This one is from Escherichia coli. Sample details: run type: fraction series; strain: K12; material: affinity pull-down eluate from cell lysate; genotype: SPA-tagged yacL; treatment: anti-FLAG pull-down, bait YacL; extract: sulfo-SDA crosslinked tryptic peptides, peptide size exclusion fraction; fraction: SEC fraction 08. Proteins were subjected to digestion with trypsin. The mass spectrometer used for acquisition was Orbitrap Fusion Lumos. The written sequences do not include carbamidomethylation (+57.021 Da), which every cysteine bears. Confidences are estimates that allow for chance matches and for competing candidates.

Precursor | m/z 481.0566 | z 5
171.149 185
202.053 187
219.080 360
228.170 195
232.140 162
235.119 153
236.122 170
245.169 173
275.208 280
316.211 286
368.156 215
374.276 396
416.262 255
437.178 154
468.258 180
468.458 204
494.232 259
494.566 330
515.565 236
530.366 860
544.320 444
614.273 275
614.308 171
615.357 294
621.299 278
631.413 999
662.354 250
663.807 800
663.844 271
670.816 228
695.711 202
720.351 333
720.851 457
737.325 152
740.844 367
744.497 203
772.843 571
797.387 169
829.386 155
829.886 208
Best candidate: AM[Oxidation]VVDQFREHEGEIITGVVKK
Estimated probability: 90%
PTMs: oxidation on M2 | Molecular formula: C105H173N29O33S | Calculated mass: 2400.2471 Da | Bond coverage: 8 of 20 | Protein's organism: Escherichia coli | Order not shown by the fragments: A1-M2, D5-E13, G17-V18
Peak identities: y2 at 275.21, y3 at 374.28, y5 at 530.37, y6 at 631.41, y6++ at 316.21, y7 at 744.50, y17+++ at 662.35, b2 at 219.08, b13++ at 772.84, b13+++ at 515.57, b14++ at 829.39, precursor-CH4SO^5 at 468.26, precursor-CH4SO^5 iso1 at 468.46, b14++ iso1 at 829.89